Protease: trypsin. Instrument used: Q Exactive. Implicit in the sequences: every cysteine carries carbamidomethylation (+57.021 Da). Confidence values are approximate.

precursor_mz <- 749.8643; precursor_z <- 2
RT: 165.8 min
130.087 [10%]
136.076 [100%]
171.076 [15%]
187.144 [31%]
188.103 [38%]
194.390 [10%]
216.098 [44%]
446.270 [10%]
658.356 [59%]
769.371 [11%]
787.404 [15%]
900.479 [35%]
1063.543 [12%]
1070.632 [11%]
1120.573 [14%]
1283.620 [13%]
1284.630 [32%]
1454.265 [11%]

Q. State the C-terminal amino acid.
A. Lysine, symbol K.

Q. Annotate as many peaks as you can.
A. y3 +LWK 446.270, y5 +PD 658.356, y6 +E 787.404, y7 +L 900.479, y8 +Y 1063.543, y9 +G 1120.573, y10 +Y 1283.620, b2 +NT 216.098, y1-NH3 130.087, a2 188.103, Y immonium 136.076

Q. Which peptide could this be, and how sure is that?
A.
1) NTYGYLEPDLWK | 0.99

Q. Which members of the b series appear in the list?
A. b2.

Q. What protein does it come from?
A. Small ribosomal subunit protein uS5 (RS2, B8C8V8, Thalassiosira pseudonana), residues 229 to 240.

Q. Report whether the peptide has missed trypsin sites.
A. None were missed.